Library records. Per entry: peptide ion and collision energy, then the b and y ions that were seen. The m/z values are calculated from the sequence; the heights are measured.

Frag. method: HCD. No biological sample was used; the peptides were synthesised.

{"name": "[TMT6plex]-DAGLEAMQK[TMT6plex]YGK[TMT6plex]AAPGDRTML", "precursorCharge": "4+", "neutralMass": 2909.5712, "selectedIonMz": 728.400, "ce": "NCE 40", "peaks": [[132.102, 9, "y_1"], [263.142, 9, "y_2"], [345.197, 100, "b_1"], [416.234, 24, "b_2"], [473.256, 59, "b_3"], [520.291, 74, "y_4"], [586.340, 46, "b_4"], [622.694, 4, "y_13+++"], [644.866, 4, "y_10++"], [660.711, 18, "b_12+++"], [673.377, 11, "y_11++"], [684.390, 19, "b_13+++"], [692.340, 5, "y_6"], [701.892, 15, "b_9++"], [708.069, 26, "b_14+++"], [709.060, 4, "y_15+++"], [715.382, 63, "b_5"], [732.739, 6, "y_16+++"], [754.908, 9, "y_12++"], [759.427, 3, "b_16+++"], [775.753, 3, "y_17+++"], [783.424, 6, "b_10++"], [786.419, 44, "b_6"], [789.392, 46, "y_7"], [797.770, 15, "b_17+++"], [811.934, 4, "b_11++"], [856.134, 5, "y_20+++"], [860.429, 16, "y_8"], [917.460, 15, "b_7"], [931.467, 17, "y_9"], [933.537, 9, "y_13++"], [997.567, 4, "y_14++"], [1045.519, 10, "b_8"], [1098.605, 3, "y_16++"], [1345.746, 5, "y_11"], [1508.809, 4, "y_12"]]}

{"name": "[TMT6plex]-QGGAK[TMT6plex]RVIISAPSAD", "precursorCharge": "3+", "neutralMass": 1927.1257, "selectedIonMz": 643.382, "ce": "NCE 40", "peaks": [[134.045, 26, "y_1"], [205.082, 27, "y_2"], [292.114, 11, "y_3"], [358.229, 17, "b_1"], [389.167, 46, "y_4"], [415.250, 4, "b_2"], [450.787, 6, "b_5++"], [460.204, 4, "y_5"], [472.272, 3, "b_3"], [528.838, 11, "b_6++"], [543.309, 2, "b_4"], [578.372, 15, "b_7++"], [634.914, 35, "b_8++"], [691.456, 33, "b_9++"], [693.419, 6, "y_11++"], [734.972, 100, "b_10++"], [770.490, 68, "b_11++"], [785.959, 6, "y_14++"], [819.017, 8, "b_12++"], [862.533, 19, "b_13++"]]}

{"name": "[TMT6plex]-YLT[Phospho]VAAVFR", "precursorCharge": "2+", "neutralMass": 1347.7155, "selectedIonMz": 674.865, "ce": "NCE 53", "peaks": [[175.119, 100, "y_1"], [322.187, 17, "y_2"], [393.234, 78, "b_1"], [421.256, 7, "y_3"], [492.293, 6, "y_4"], [506.318, 29, "b_2"], [563.330, 10, "y_5"], [662.398, 6, "y_6"]]}

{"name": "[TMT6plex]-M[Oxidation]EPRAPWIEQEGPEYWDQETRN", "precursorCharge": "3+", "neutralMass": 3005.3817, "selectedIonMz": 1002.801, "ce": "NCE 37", "peaks": [[133.061, 2, "y_1"], [289.162, 7, "y_2"], [377.206, 6, "b_1"], [380.205, 7, "b_4++"], [390.210, 50, "y_3"], [415.723, 2, "b_5++"], [506.248, 17, "b_2"], [519.252, 8, "y_4"], [557.289, 5, "b_7++"], [613.831, 6, "b_8++"], [647.311, 100, "y_5"], [669.291, 5, "y_10++"], [678.353, 16, "b_9++"], [697.802, 2, "y_11++"], [742.382, 10, "b_10++"], [762.338, 21, "y_6"], [806.903, 14, "b_11++"], [835.414, 7, "b_12++"], [948.417, 30, "y_7"], [1029.993, 3, "b_15++"], [1111.480, 18, "y_8"], [1180.546, 4, "b_17++"], [1240.523, 4, "y_9"], [1251.078, 21, "y_20++"], [1315.599, 2, "y_21++"], [1337.576, 8, "y_10"], [1394.597, 19, "y_11"], [1523.640, 2, "y_12"]]}

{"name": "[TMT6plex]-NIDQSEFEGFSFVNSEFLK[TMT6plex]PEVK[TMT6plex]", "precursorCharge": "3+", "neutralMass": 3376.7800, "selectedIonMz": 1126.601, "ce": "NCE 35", "peaks": [[344.213, 19, "b_1"], [376.276, 38, "y_1"], [457.297, 11, "b_2"], [475.344, 14, "y_2"], [529.852, 8, "y_5++"], [572.324, 41, "b_3"], [586.394, 8, "y_6++"], [659.929, 8, "y_7++"], [700.383, 14, "b_4"], [701.440, 100, "y_4"], [767.966, 8, "y_9++"], [787.415, 8, "b_5"], [824.987, 11, "y_10++"], [874.522, 5, "y_11++"], [916.457, 30, "b_6"], [948.056, 5, "y_12++"], [991.572, 5, "y_13++"], [1058.697, 19, "y_5"], [1063.526, 16, "b_7"], [1093.617, 8, "y_15++"], [1158.138, 3, "y_16++"], [1171.781, 5, "y_6"], [1192.568, 24, "b_8"], [1249.590, 14, "b_9"], [1318.850, 5, "y_7"], [1339.181, 14, "b_19++"], [1396.658, 8, "b_10"], [1452.229, 3, "b_21++"], [1483.690, 8, "b_11"], [1534.925, 3, "y_9"], [1630.759, 5, "b_12"], [1648.967, 8, "y_10"], [1729.827, 3, "b_13"]]}

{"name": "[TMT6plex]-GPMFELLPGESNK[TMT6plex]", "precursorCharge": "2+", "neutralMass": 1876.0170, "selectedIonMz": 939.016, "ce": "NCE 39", "peaks": [[287.192, 28, "b_1"], [376.276, 23, "y_1"], [384.244, 5, "b_2"], [430.737, 1, "y_6++"], [490.319, 11, "y_2"], [515.285, 19, "b_3"], [577.351, 22, "y_3"], [662.353, 20, "b_4"], [706.393, 5, "y_4"], [763.415, 22, "y_5"], [791.396, 63, "b_5"], [860.468, 100, "y_6"], [904.480, 50, "b_6"], [973.552, 14, "y_7"], [1017.564, 34, "b_7"], [1086.636, 6, "y_8"], [1171.638, 1, "b_9"], [1215.678, 3, "y_9"], [1300.681, 2, "b_10"], [1362.747, 2, "y_10"], [1590.840, 1, "y_12"]]}

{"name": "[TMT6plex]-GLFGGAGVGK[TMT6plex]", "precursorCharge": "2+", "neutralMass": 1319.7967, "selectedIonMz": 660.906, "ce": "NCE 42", "peaks": [[287.192, 100, "b_1"], [376.276, 64, "y_1"], [400.276, 83, "b_2"], [433.297, 86, "y_2"], [532.366, 20, "y_3"], [547.344, 34, "b_3"], [589.387, 28, "y_4"], [604.366, 22, "b_4"], [660.424, 36, "y_5"], [661.387, 85, "b_5"], [717.446, 18, "y_6"], [732.424, 23, "b_6"], [774.467, 35, "y_7"], [789.446, 48, "b_7"], [888.514, 15, "b_8"], [921.536, 22, "y_8"], [945.536, 6, "b_9"], [1034.620, 5, "y_9"]]}

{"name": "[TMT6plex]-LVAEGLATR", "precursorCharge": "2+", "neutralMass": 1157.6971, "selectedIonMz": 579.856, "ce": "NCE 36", "peaks": [[175.119, 61, "y_1"], [276.167, 6, "y_2"], [343.254, 58, "b_1"], [347.204, 5, "y_3"], [442.323, 37, "b_2"], [460.288, 4, "y_4"], [513.360, 29, "b_3"], [517.309, 52, "y_5"], [642.402, 36, "b_4"], [646.352, 13, "y_6"], [699.424, 100, "b_5"], [717.389, 51, "y_7"], [812.508, 65, "b_6"], [816.457, 81, "y_8"], [883.545, 42, "b_7"], [984.593, 22, "b_8"]]}